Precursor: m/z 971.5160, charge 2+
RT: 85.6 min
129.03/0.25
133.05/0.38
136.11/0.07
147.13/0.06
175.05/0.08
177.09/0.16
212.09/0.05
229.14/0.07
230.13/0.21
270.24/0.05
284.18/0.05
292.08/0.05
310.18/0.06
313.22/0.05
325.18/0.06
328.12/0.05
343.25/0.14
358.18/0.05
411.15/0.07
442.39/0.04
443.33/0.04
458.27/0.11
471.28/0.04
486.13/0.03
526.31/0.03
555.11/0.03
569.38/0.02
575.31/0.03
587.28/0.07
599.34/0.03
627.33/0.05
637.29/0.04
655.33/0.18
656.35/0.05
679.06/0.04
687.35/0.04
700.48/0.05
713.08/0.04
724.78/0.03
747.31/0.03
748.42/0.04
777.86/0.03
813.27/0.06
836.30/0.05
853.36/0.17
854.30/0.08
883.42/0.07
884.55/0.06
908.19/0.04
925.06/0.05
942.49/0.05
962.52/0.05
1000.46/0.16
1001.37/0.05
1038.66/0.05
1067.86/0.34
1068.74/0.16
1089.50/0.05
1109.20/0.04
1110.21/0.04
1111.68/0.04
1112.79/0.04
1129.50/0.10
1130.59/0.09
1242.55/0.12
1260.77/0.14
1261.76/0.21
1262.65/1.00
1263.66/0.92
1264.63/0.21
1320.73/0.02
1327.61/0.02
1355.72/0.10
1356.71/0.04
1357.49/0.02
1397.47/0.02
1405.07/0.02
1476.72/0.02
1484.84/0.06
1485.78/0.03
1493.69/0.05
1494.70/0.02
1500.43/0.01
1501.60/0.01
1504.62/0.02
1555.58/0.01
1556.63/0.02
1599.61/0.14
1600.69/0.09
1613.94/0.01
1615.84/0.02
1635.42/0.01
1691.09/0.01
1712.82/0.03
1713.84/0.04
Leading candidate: TKLN[Deamidated]ELLEFPTPFTYK
Probability correct: 99%
Could also be: none
PTMs: deamidation on N4 | Calculated monoisotopic mass: 1941.0135 Da | Precursor error: +2.0 ppm | Cleavages seen: 12 of 15 | Observed mass: 1941.017 Da | Stretches of unproven order: T1-K2, P10-T11, P12-F13
Peak annotations: y_1 = 147.13; y_2 = 310.18; y_3 = 411.15; y_5 = 655.33; y_7 = 853.36; y_8 = 1000.46; y_9 = 1129.50; y_10 = 1242.55; y_11 = 1355.72; y_12 = 1484.84; y_13 = 1599.61; y_14 = 1712.82; b_2 = 230.13; b_3 = 343.25; b_4 = 458.27; b_5 = 587.28; b_6 = 700.48; b_8 = 942.49; b_9 = 1089.50; y_1-H2O = 129.03; y_2-H2O = 292.08; y_5-H2O = 637.29; y_7-NH3 = 836.30; b_2-H2O = 212.09; b_3-H2O = 325.18; b_5-H2O = 569.38; b_14-NH3 = 1615.84; p-H2O++ = 962.52; imm Y = 136.11; y_5 M+1 = 656.35; y_7 M+1 = 854.30; y_8 M+1 = 1001.37; y_9 M+1 = 1130.59; y_12 M+1 = 1485.78; y_13 M+1 = 1600.69; y_14 M+1 = 1713.84

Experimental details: Digestion protease: trypsin. Tandem mass spectra were obtained on Orbitrap Fusion by means of HCD fragmentation. The fragment scans are low resolution (about ±0.5 m/z).